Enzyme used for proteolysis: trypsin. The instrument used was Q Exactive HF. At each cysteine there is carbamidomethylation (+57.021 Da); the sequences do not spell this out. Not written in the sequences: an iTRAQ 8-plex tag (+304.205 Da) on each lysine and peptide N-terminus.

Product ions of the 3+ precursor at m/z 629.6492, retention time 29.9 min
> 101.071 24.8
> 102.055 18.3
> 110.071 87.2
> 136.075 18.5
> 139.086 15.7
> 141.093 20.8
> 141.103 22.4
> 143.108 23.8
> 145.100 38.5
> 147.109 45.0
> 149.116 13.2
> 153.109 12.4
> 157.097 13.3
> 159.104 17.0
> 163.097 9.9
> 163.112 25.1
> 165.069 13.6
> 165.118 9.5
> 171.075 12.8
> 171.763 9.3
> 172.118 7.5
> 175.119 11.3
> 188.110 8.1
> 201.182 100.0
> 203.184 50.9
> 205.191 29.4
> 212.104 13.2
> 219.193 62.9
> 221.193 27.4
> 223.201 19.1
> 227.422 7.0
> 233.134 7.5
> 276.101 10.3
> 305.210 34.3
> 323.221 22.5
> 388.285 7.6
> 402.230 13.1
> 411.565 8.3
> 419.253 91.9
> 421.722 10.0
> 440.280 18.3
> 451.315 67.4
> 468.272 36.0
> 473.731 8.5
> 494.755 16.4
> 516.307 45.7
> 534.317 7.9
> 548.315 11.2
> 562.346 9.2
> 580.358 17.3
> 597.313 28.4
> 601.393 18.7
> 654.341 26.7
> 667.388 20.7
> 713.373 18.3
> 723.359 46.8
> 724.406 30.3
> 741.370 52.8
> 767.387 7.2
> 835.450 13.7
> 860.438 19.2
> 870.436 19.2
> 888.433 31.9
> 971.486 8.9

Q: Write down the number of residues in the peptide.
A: Residues: 11.

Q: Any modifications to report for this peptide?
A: Yes: oxidation on M6.

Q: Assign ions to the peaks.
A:
- immonium Q, 101.071
- immonium E, 102.055
- immonium Y, 136.075
- intact tag, 305.210
- a1, 440.280
- y1, 451.315
- b1, 468.272
- y2-H2O, 562.346
- y2, 580.358
- b2, 597.313
- b3, 654.341
- y3, 667.388
- a4, 713.373
- b4-H2O, 723.359
- y4, 724.406
- b4, 741.370
- y5-NH3, 835.450
- a5, 860.438
- b5-H2O, 870.436
- b5, 888.433

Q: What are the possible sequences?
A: YEGSFM(+15.99)QGSEK
Assignment confidence: very high, 99%

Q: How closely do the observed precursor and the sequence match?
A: Calculated m/z: 629.6520; error: -4.4 ppm.

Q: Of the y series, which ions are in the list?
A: y1, y2, y3 and y4.